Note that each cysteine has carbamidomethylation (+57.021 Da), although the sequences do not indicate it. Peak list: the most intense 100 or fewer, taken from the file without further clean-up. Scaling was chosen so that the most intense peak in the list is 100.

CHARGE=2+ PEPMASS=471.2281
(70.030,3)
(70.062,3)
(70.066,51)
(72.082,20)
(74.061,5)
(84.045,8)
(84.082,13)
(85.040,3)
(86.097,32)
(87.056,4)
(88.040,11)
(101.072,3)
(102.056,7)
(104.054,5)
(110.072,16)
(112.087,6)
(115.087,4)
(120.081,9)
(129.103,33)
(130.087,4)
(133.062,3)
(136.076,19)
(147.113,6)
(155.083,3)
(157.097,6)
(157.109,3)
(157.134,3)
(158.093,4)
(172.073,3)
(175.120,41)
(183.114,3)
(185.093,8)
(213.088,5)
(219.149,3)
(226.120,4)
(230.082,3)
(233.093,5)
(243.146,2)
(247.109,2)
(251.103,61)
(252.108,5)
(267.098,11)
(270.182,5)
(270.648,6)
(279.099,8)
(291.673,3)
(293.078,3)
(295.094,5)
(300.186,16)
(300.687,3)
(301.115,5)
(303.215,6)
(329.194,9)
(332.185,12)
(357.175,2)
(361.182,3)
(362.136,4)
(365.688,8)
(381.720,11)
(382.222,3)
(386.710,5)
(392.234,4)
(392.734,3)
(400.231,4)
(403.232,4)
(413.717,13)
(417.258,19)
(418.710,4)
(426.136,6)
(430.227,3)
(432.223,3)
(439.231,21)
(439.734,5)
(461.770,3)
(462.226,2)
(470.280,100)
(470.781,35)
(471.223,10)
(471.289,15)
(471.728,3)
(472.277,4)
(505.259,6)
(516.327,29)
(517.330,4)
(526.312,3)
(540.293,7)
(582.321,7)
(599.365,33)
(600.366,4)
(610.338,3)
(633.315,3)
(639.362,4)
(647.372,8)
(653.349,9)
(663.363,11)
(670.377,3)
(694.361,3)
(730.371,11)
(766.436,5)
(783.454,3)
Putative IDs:
#1 DYM(ox)VNKR [0.99]
Formula: C39H64N12O13S
Calculated monoisotopic mass: 940.4437 Da
Intensity explained: 42%
Taxon: Gibberella zeae
Order not fixed by the main ion series: none
Matched peaks: 175.120 y(1)+, 303.215 y(2)+, 417.258 y(3)+, 516.327 y(4)+, 663.363 y(5)+, 332.185 y(5)++, 413.717 y(6)++, 279.099 b(2)+, 426.136 b(3)+, 157.109 y(1)-H2O+, 158.093 y(1)-NH3+, 400.231 y(3)-NH3+, 599.365 y(5)-CH4SO+, 300.186 y(5)-CH4SO++, 381.720 y(6)-CH4SO++, 362.136 b(3)-CH4SO+, 88.040 a(1)+, 251.103 a(2)+, 439.231 prec-CH4SO++, 462.226 prec-H2O++, 72.082 imm V, 84.082 imm K-NH3, 87.056 imm N, 104.054 imm M, 112.087 imm R-NH3, 136.076 imm Y, 252.108 a(2)+ isotope, 300.687 y(5)-CH4SO++ isotope, 382.222 y(6)-CH4SO++ isotope, 439.734 prec-CH4SO++ isotope, 517.330 y(4)+ isotope, 600.366 y(5)-CH4SO+ isotope

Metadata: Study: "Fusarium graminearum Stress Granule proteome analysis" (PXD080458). The specimen is from Fusarium graminearum. The sample: extract: stress granule-enriched fraction. Proteolytic enzyme: trypsin. Instrument of acquisition: Q Exactive.